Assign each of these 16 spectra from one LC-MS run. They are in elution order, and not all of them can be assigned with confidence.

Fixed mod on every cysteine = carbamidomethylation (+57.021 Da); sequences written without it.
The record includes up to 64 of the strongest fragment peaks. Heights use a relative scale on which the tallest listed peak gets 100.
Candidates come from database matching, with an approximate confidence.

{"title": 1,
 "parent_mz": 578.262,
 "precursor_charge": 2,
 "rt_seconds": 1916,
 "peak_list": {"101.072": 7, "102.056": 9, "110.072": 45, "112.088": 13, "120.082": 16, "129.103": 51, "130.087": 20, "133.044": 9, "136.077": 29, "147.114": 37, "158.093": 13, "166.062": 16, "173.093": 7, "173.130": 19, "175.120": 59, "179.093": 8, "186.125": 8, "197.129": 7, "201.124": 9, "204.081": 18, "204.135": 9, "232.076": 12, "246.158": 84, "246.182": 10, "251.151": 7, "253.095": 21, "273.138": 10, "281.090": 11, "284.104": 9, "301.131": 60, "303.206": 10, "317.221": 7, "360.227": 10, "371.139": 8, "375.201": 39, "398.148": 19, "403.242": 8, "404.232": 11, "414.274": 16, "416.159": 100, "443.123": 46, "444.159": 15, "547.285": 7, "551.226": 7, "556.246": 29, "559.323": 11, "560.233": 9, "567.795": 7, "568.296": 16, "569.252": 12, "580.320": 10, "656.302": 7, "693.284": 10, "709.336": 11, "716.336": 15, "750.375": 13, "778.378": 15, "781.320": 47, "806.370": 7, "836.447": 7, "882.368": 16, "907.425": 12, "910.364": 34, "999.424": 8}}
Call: not identified

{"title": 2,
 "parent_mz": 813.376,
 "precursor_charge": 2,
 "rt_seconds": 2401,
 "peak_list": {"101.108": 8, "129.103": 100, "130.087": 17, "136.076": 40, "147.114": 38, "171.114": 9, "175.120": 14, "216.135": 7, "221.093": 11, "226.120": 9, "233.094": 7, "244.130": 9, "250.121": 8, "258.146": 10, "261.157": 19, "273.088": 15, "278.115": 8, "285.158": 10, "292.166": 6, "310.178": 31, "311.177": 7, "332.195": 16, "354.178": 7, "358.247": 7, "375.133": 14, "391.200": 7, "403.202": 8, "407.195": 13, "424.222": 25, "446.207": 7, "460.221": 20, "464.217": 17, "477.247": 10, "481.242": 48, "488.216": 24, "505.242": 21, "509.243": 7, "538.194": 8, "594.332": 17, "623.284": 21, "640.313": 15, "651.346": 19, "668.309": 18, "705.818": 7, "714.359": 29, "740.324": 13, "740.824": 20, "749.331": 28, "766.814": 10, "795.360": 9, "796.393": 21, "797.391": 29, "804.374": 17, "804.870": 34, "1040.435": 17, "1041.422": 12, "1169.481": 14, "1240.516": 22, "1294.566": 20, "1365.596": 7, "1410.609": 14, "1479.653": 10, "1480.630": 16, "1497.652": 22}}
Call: KSGLAEGYSYTDANK with a sodium ion in place of a proton (+21.982 Da); the site is not settled (90%)
Peak labels: 129.103: y1-H2O, 136.076: imm Y, 147.114: y1, 804.870: prec-NH3^2+, 749.331: y14^2+, 1497.652: y14, 1240.516: y11, 740.824: y14-NH3^2+, 1294.566: b12, 261.157: y2, 804.374: prec-H2O^2+, 130.087: y1-NH3, 1040.435: y9, 332.195: y3, 1480.630: y14-NH3, 1169.481: y10, 1410.609: y13, 740.324: b14^2+, 1479.653: b14, 258.146: internal SGL, 244.130: y2-NH3, 101.108: a1, 705.818: y13^2+, 216.135: b2, 1365.596: b13

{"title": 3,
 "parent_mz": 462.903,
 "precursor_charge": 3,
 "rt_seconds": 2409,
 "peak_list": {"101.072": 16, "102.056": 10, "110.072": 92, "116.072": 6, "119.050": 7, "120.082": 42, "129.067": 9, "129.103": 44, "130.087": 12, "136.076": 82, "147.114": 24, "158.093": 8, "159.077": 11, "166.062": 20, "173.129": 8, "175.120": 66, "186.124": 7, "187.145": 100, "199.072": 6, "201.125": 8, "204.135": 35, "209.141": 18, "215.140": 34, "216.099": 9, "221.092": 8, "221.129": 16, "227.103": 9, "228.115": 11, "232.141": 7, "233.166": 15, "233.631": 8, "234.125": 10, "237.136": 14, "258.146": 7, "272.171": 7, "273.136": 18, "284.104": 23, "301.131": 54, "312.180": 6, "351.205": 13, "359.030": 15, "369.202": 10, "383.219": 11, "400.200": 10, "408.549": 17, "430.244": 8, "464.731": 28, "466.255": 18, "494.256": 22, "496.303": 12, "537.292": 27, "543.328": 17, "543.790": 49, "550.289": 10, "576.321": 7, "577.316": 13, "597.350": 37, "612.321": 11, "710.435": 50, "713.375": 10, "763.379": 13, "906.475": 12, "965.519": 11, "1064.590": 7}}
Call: YHVTVIDAPGHR + a sodium ion in place of a proton (+21.982 Da) (site open) (90%)
Peak labels: 110.072: imm H, 136.076: imm Y, 175.120: y1, 301.131: b2, 543.790: y10^2+, 537.292: y5, 494.256: y9^2+, 466.255: y4, 273.136: a2, 408.549: y11^3+, 612.321: y11^2+, 400.200: b3, 369.202: y3, 158.093: y1-NH3, 233.631: y4^2+, 312.180: y2

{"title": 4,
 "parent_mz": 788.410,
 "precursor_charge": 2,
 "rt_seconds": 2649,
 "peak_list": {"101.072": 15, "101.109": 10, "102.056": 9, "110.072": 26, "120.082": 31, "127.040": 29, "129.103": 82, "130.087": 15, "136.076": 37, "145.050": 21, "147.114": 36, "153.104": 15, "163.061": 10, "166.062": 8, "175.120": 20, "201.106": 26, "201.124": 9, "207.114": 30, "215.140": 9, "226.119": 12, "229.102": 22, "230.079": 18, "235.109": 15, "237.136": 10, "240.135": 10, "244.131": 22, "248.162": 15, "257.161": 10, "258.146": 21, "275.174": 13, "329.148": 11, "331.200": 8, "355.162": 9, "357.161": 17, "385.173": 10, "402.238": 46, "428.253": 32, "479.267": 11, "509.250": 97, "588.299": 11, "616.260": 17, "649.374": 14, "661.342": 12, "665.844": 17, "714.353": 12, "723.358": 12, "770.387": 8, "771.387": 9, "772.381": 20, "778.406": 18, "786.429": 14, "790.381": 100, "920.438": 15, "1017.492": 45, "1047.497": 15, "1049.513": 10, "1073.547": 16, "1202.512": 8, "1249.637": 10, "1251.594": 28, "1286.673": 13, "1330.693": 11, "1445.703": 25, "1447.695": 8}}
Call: KN(+0.98)GSISAEHGLGFQK picked at isotope +2 (90%)
Peak labels: 129.103: y1-H2O, 147.114: y1, 120.082: imm F, 110.072: imm H, 1445.703: y14, 244.131: b2, 258.146: y2-NH3, 778.406: prec-H2O^2+, 665.844: y13^2+, 1073.547: y10, 101.072: imm Q, 130.087: y1-NH3, 786.429: y7, 649.374: y6, 275.174: y2, 226.119: b2-H2O, 714.353: b14^2+, 723.358: y14^2+, 1330.693: y13, 479.267: y4, 588.299: b6, 101.109: a1, 257.161: y2-H2O, 771.387: b8-H2O iso1, 102.056: imm E, 770.387: b8-H2O

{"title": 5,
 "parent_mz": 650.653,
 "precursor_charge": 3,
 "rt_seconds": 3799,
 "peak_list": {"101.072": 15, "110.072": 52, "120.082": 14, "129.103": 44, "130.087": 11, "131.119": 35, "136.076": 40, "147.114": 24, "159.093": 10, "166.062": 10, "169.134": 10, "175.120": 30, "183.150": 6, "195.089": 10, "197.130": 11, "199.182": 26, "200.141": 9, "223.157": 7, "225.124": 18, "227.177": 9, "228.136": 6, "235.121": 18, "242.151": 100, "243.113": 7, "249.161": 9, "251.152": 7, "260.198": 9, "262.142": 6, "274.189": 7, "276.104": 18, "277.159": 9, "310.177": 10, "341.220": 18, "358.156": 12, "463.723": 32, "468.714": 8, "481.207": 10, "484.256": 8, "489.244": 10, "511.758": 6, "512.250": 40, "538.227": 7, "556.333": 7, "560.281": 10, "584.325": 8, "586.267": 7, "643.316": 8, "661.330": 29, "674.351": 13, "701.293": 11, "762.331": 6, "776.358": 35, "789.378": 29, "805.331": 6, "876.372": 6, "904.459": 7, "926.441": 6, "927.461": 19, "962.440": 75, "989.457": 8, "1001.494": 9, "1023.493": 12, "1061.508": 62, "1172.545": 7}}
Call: LLYGHLDDPHN(+0.98)QEIER (90%)
Peak labels: 110.072: imm H, 512.250: y8^2+, 136.076: imm Y, 463.723: y7^2+, 175.120: y1, 789.378: y6, 199.182: a2, 927.461: b8, 101.072: imm Q, 674.351: y5, 1023.493: y8, 358.156: internal YGH, 481.207: internal HLDD, 227.177: b2, 584.325: b5, 926.441: y7

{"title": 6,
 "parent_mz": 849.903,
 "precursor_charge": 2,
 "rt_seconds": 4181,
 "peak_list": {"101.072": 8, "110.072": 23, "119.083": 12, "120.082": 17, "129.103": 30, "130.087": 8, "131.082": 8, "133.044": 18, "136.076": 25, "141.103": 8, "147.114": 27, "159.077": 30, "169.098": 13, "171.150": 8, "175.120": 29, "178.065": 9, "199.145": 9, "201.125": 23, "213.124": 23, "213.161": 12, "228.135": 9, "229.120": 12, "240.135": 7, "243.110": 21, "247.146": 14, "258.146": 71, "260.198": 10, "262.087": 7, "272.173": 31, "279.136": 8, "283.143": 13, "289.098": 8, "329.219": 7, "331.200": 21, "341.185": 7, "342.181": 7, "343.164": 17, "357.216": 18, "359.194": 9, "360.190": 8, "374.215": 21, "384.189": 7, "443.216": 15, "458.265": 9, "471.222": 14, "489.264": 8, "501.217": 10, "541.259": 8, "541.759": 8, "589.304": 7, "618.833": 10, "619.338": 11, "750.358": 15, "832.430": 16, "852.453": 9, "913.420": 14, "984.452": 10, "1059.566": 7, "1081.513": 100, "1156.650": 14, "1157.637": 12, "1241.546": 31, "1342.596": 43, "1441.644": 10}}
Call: SAVVTCPAYFNDAQR (99%)
Cleavage: one end was not made by the enzyme
Peak labels: 1081.513: y9, 258.146: b3, 1342.596: y11, 1241.546: y10, 159.077: b2, 175.120: y1, 136.076: imm Y, 201.125: internal VT, 374.215: y3, 133.044: imm C(cam), 357.216: b4, 120.082: imm F, 750.358: y6, 913.420: y7, 169.098: internal PA, 984.452: y8, 199.145: internal VV, 458.265: b5, 101.072: imm Q, 171.150: internal VV-CO, 141.103: internal PA-CO, 541.759: y9^2+ iso1, 541.259: y9^2+, 131.082: a2, 240.135: b3-H2O, 262.087: internal TC, 329.219: a4

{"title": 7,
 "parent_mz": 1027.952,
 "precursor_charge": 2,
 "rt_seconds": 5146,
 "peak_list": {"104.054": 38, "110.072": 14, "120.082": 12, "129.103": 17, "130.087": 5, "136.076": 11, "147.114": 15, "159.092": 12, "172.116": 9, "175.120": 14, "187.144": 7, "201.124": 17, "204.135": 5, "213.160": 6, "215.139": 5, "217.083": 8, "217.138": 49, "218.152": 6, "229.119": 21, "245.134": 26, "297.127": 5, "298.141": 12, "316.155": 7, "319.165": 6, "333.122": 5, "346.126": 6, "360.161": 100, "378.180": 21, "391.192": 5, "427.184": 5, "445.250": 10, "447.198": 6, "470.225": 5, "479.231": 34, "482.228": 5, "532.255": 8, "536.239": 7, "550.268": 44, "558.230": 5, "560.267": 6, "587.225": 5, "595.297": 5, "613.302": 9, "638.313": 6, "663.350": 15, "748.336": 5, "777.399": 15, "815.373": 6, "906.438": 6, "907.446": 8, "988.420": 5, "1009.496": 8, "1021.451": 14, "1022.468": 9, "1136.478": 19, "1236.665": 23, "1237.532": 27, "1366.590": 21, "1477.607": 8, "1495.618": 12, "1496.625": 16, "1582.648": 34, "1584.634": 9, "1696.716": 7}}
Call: MLDLSEETDDENIATCAK (99%)
Cleavage: one end was not made by the enzyme
Peak labels: 360.161: b3, 217.138: a2, 550.268: y5, 104.054: imm M, 1582.648: y14, 479.231: y4, 1237.532: y11, 245.134: b2, 1366.590: y12, 229.119: internal LD, 378.180: y3, 1136.478: y10, 129.103: y1-H2O, 201.124: y2-NH3, 1496.625: y13 iso1, 147.114: y1, 663.350: y6, 777.399: y7, 1021.451: y9, 1495.618: y13, 217.083: internal SE, 532.255: y5-H2O, 1477.607: y13-H2O, 560.267: b5, 346.126: internal SEE, 218.152: y2, 906.438: y8, 333.122: internal ATC, 130.087: y1-NH3

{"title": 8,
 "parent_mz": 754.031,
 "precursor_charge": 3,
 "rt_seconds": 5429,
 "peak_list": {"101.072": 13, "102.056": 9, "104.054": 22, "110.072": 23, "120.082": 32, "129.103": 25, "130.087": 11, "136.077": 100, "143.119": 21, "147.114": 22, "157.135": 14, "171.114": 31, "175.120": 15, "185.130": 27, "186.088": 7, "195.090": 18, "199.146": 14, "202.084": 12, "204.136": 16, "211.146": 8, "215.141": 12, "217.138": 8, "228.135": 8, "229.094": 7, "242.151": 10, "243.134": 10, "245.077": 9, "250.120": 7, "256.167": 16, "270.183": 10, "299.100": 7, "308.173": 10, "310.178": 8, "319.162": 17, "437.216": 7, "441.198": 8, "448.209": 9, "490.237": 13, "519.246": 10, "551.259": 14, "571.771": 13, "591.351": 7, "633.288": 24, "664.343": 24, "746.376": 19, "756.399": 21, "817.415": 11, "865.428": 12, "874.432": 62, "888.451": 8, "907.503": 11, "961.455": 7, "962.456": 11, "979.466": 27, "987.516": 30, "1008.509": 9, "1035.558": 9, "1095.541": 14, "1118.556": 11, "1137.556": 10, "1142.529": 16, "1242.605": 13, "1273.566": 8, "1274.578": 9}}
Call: GHLENISNNYMIGAINAEN(+0.98)GK (99%)
Peak labels: 136.077: imm Y, 874.432: y9, 171.114: internal IG, 987.516: y10, 979.466: b9, 185.130: internal AI, 129.103: y1-H2O, 633.288: y6, 664.343: b6, 110.072: imm H, 147.114: y1, 104.054: imm M, 143.119: internal IG-CO, 746.376: y7, 195.090: b2, 319.162: y3, 1142.529: b10, 204.136: y2, 551.259: b5, 157.135: internal AI-CO, 571.771: b10^2+, 490.237: b9^2+, 215.141: internal LE-CO, 865.428: b8, 202.084: internal SN, 962.456: b18-H2O^2+, 1118.556: y11, 130.087: y1-NH3, 817.415: y8, 243.134: internal LE, 242.151: internal IGA, 519.246: y5, 308.173: b3, 102.056: imm E, 1274.578: b11 iso1, 448.209: y4, 245.077: internal EN(+0.98), 1273.566: b11, 228.135: internal NI, 186.088: internal NA, 961.455: b9-H2O, 437.216: b4, 229.094: internal NN

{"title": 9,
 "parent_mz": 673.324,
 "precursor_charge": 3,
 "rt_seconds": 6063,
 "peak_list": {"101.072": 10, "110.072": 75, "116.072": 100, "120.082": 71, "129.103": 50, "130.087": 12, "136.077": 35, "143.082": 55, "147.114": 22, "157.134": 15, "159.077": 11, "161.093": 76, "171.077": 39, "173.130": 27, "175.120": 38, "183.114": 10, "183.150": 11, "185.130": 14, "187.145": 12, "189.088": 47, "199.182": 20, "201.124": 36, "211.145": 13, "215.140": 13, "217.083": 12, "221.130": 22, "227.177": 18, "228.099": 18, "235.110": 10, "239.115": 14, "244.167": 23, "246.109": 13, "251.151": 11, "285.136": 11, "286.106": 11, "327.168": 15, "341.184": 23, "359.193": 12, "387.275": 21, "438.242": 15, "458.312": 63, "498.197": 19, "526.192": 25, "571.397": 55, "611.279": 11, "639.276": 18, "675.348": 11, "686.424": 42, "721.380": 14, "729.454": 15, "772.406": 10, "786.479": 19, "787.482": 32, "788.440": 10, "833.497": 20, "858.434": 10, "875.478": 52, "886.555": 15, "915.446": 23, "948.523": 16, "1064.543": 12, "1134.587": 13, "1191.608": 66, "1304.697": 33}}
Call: STN(+0.98)GDTHLGGEDFDIALVR (90%)
Peak labels: 161.093: a2, 110.072: imm H, 120.082: imm F, 1191.608: y11, 458.312: y4, 571.397: y5, 189.088: b2, 686.424: y6, 171.077: b2-H2O, 175.120: y1, 1304.697: y12, 915.446: y17^2+, 387.275: y3, 833.497: y7, 948.523: y8, 157.134: internal IA-CO, 239.115: internal TH, 185.130: internal IA, 721.380: y13^2+, 1134.587: y10, 217.083: internal TN(+0.98), 286.106: b3-H2O, 251.151: internal HL

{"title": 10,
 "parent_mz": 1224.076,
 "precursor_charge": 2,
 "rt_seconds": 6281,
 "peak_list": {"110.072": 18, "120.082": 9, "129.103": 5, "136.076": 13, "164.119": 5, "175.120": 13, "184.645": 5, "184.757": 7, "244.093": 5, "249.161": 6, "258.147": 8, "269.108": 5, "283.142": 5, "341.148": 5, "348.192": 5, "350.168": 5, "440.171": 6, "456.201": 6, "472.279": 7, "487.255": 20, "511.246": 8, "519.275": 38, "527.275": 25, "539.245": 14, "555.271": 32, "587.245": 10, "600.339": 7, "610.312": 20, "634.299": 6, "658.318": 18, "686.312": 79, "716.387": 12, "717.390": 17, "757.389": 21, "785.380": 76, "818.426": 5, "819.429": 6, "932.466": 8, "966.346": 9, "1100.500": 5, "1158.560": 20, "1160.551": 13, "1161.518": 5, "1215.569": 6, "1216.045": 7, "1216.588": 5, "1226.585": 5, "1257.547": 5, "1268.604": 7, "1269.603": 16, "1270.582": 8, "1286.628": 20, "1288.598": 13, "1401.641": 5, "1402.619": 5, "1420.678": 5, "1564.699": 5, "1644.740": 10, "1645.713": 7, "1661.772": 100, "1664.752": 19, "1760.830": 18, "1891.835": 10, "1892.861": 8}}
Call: VFGGGHMVPYDQPENALDMVNR picked at isotope +1 (99%)
Peak labels: 1661.772: y14, 686.312: b7, 785.380: b8, 519.275: y4, 555.271: b6, 527.275: a6, 757.389: a8, 1286.628: y11, 1158.560: y10, 1760.830: y15, 110.072: imm H, 658.318: a7, 1269.603: y11-NH3, 175.120: y1, 1288.598: b12, 136.076: imm Y, 1644.740: y14-NH3, 120.082: imm F, 1270.582: b12-H2O, 932.466: y8, 1268.604: y11-H2O, 819.429: y7 iso1, 634.299: y5, 341.148: internal DQP, 1401.641: y12, 244.093: internal DQ, 818.426: y7, 1564.699: y13, 1100.500: y20^2+, 269.108: internal HM

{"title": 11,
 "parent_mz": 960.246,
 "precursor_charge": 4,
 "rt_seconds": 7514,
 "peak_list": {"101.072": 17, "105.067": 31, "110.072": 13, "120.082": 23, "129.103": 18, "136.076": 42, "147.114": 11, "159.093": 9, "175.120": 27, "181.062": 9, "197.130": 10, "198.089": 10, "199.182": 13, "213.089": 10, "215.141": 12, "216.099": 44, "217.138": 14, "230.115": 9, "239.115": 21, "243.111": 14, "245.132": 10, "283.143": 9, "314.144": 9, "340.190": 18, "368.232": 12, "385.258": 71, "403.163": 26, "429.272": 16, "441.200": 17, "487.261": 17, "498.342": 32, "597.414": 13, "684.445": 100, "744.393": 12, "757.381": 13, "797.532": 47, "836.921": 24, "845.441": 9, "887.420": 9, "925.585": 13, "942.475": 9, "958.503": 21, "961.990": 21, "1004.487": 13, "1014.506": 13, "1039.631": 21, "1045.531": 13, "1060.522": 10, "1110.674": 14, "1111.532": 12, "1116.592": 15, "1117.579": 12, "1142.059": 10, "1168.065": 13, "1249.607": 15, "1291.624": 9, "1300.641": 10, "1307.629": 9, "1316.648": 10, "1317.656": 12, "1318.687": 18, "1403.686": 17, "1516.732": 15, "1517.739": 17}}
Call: SQPDLDKWTAIDKEHINDDIYTQANQISVIPLR picked at isotope +1 (85%); or none of these (15%)
Peak labels: 684.445: y6, 385.258: y3, 797.532: y7, 216.099: b2, 136.076: imm Y, 498.342: y4, 175.120: y1, 1039.631: y9, 101.072: imm Q, 441.200: internal PDLD, 1249.607: b21^2+, 1110.674: y10, 243.111: internal NQ, 110.072: imm H, 925.585: y8, 1168.065: b20^2+, 597.414: y5, 368.232: y3-NH3, 1111.532: b19^2+, 198.089: b2-H2O, 213.089: internal PD, 1291.624: b22-NH3^2+, 230.115: internal TQ, 159.093: imm W

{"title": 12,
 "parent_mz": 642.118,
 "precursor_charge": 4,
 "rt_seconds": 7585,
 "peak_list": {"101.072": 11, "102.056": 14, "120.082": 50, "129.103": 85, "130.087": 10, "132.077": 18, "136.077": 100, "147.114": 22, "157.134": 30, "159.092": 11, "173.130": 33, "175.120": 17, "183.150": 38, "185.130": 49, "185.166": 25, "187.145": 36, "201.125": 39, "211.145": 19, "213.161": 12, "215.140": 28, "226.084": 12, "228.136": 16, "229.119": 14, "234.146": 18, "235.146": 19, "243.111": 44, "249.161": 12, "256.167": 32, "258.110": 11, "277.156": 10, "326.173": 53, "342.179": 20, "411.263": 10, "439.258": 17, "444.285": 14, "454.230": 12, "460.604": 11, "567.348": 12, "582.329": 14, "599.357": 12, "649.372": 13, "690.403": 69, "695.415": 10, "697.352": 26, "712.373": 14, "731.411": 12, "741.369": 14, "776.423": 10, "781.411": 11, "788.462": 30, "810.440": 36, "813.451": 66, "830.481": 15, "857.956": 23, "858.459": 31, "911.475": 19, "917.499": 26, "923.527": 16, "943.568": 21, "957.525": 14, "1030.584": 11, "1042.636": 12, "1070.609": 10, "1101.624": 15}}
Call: DIKPENLLYVPIDLKPSANPISK picked at isotope +1 (90%)
Peak labels: 136.077: imm Y, 129.103: y1-H2O, 690.403: y13^2+, 813.451: y8, 326.173: internal PID, 201.125: a2, 810.440: b7, 697.352: b6, 147.114: y1, 234.146: y2, 439.258: internal PIDL, 923.527: b8, 102.056: imm E, 229.119: b2, 444.285: y4, 454.230: internal PENL, 460.604: y13^3+, 130.087: y1-NH3

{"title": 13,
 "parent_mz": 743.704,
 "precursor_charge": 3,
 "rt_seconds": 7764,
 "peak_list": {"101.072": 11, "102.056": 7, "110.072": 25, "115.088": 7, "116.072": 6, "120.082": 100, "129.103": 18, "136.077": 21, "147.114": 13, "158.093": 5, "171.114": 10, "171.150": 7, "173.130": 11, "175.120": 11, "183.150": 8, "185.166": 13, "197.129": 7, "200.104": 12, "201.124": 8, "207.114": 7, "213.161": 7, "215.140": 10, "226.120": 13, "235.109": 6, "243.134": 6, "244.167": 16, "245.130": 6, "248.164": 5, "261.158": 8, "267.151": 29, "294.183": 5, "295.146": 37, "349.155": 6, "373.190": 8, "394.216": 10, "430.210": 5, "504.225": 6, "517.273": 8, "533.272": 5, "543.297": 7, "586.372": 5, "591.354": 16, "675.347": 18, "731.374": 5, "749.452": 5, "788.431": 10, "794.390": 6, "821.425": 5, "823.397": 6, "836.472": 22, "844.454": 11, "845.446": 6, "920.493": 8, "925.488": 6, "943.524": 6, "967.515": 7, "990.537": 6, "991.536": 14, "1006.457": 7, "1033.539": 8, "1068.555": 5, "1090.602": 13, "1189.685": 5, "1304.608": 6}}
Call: NGDQDLVLEVAQHLGENTVR and a sodium ion in place of a proton (+21.982 Da), position not fixed by the fragments (40%); or none of these (60%)
Peak labels: 110.072: imm H, 675.347: y6, 175.120: y1, 101.072: imm Q, 788.431: y7, 1006.457: b9, 102.056: imm E, 925.488: y8, 1304.608: b12, 158.093: y1-NH3

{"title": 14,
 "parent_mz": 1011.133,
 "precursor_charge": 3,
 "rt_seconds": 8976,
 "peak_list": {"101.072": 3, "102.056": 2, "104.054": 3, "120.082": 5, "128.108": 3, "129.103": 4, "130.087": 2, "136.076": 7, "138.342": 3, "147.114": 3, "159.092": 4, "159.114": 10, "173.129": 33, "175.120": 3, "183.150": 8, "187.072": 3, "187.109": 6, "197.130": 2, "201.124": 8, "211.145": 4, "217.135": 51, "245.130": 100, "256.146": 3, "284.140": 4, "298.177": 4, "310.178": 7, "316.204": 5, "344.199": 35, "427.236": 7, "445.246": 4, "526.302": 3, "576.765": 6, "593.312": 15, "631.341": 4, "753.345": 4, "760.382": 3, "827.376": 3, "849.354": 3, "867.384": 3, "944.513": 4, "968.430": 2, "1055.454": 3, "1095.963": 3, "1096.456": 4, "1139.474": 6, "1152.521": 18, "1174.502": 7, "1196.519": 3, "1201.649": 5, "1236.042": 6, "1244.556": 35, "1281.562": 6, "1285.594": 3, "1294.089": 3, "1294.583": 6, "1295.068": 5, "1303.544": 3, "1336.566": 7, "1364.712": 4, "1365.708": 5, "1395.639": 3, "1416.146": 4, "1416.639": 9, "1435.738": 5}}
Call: TVPFVPISGWNGDNMIEPSTNCPWYK plus a sodium ion in place of a proton (+21.982 Da), site not determined (90%)
Peak labels: 1244.556: y21^2+, 344.199: internal VPF, 173.129: a2, 1152.521: y9, 593.312: y4, 1416.639: y11, 201.124: b2, 310.178: y2, 136.076: imm Y, 427.236: b4-H2O, 1294.583: y22^2+ iso1, 1139.474: y19^2+, 576.765: y9^2+, 1236.042: y21-NH3^2+, 120.082: imm F, 753.345: y5, 159.092: imm W, 129.103: y1-H2O, 1416.146: y24^2+, 1096.456: y18^2+ iso1, 298.177: b3, 445.246: b4, 147.114: y1, 526.302: b5-H2O, 1303.544: y10, 867.384: y6, 1294.089: y22^2+, 1055.454: y8, 1095.963: y18^2+, 104.054: imm M, 968.430: y7, 130.087: y1-NH3

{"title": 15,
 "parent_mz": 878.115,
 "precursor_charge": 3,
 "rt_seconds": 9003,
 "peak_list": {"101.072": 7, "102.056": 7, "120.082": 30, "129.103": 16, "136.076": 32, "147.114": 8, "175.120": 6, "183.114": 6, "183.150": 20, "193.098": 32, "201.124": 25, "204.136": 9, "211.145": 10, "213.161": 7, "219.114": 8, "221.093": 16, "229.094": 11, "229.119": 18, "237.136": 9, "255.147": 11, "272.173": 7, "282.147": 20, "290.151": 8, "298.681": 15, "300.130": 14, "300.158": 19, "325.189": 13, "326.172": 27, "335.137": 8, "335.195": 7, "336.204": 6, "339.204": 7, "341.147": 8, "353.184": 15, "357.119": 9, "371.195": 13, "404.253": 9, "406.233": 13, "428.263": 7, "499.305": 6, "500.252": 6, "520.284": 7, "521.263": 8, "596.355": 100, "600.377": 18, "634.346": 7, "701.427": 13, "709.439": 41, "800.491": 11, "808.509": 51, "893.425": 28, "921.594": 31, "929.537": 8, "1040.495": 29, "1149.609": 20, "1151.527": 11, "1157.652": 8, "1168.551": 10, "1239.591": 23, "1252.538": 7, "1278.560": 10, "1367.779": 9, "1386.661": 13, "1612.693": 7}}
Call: GYNPDQIEEALTGSDVIVIPAGVPR, carrying a sodium ion in place of a proton (+21.982 Da) at an undetermined site (90%)
Peak labels: 596.355: y6, 808.509: y8, 709.439: y7, 193.098: a2, 136.076: imm Y, 921.594: y9, 1149.609: y22^2+, 221.093: b2, 298.681: y6^2+, 325.189: internal PAGV, 255.147: y2-NH3, 341.147: internal PDQ, 335.137: b3, 272.173: y2, 102.056: imm E, 1612.693: b15, 101.072: imm Q, 428.263: y4, 339.204: internal IPAG, 175.120: y1, 499.305: y5

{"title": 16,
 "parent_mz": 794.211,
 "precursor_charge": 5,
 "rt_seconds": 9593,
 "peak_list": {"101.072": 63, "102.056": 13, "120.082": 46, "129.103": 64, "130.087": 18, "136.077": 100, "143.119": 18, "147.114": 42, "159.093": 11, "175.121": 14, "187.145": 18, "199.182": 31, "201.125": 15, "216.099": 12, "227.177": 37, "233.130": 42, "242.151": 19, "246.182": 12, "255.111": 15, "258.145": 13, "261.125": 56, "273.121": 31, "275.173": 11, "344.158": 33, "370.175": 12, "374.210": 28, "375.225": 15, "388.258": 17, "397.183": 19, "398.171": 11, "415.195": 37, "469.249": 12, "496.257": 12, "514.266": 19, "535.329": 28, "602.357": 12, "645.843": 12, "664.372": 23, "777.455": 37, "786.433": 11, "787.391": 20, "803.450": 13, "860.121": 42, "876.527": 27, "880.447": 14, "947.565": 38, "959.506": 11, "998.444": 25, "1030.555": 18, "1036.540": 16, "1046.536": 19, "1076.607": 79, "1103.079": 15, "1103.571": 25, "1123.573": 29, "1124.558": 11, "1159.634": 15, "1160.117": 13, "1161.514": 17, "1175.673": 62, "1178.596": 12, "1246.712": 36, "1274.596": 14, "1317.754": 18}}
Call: AVKPEEDDNYLIPYILEAEKEAFEKAELDNIEVK picked at isotope +2 (90%)
Peak labels: 136.077: imm Y, 129.103: y1-H2O, 120.082: imm F, 860.121: y22^3+, 147.114: y1, 374.210: internal IPY, 998.444: b9, 1046.536: y18^2+, 143.119: a2, 130.087: y1-NH3, 1030.555: y9, 1161.514: b10, 1103.079: y19^2+, 375.225: y3, 1159.634: y20^2+, 1274.596: b11, 102.056: imm E, 246.182: y2, 602.357: y5, 959.506: y8

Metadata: Sample source (organism): Candida albicans. Recorded for this sample: material: isolated mitochondria; extract: FASP trypsin digest. Proteolysis: trypsin. Tandem mass spectra were obtained on LTQ Orbitrap Elite by means of HCD fragmentation.